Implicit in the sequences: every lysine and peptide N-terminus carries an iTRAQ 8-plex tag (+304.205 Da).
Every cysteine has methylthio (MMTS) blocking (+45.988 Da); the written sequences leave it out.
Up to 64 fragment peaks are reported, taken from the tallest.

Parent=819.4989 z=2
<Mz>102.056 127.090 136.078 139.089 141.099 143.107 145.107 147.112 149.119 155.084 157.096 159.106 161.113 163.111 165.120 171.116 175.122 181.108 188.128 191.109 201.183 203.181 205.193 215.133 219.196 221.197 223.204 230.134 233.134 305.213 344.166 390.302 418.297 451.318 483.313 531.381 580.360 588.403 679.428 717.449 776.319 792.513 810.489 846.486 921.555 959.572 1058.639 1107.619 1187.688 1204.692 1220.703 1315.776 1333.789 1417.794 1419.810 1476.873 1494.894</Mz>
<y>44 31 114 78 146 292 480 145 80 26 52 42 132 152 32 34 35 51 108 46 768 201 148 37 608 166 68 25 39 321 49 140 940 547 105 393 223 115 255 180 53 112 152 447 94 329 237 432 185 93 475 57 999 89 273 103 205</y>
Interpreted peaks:
  451.318 y1 +K
  679.428 y3 +N(+0.98)L
  792.513 y4 +L
  921.555 y5 +E
  1220.703 y8 +EVA
  418.297 b1 +I
  717.449 b4 +EVA
  846.486 b5 +E
  959.572 b6 +L
  1187.688 b8 +N(+0.98)L
  390.302 a1
  810.489 precursor-H2O^2
  102.056 Imm-E
  305.213 cleaved tag
Sequences that fit: {"IEVAELN(+0.98)LK": "70%", "ILWRGQEK": "10%", "none of these": "20%"}
Neutral mass: 1636.983 Da

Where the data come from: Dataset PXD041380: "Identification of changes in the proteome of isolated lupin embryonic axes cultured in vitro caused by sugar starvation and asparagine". The study covers Lupinus albus and Lupinus mutabilis. Conditions of this sample: material: embryonic axes; time: 96 h in vitro culture; medium: Heller medium. Peptides were generated by digestion with trypsin. Instrument of acquisition: Q Exactive.